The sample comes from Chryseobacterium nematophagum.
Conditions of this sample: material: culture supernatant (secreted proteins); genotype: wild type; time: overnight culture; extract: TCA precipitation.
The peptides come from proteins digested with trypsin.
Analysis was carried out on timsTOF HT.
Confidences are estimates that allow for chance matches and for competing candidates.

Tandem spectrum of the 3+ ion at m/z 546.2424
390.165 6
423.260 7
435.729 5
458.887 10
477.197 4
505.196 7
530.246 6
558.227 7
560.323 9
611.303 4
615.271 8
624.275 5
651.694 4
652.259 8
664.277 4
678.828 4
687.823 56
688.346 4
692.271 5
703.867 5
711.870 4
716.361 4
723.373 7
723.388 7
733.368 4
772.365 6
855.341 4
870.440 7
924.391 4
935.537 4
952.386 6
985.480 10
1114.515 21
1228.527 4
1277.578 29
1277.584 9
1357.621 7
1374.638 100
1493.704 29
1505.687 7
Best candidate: MMPYEDFYHYLK (prob. 99%)
Mods: none
Elemental formula: C78H105N15O20S2
Precursor mass error: -2.9 ppm
Intensity explained: 63%
Bond coverage: 9 of 11
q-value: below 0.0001
Source protein: Aminopeptidase P family protein (D1632_08100, A0A3M7LA11)
Species: Chryseobacterium nematophagum
Neutral mass: 1635.705 Da
Stretches of unproven order: Y10-K12
Ion assignments:
390.17: PYE internal
423.26: y3
435.73: y6++
458.89: y10+++
505.20: b4-H2O
560.32: y4
652.26: b5
678.83: y10-H2O++
687.82: y10++
723.39: y5
870.44: y6
985.48: y7
1114.52: y8
1277.58: y9
1357.62: y10-NH3
1374.64: y10
1505.69: y11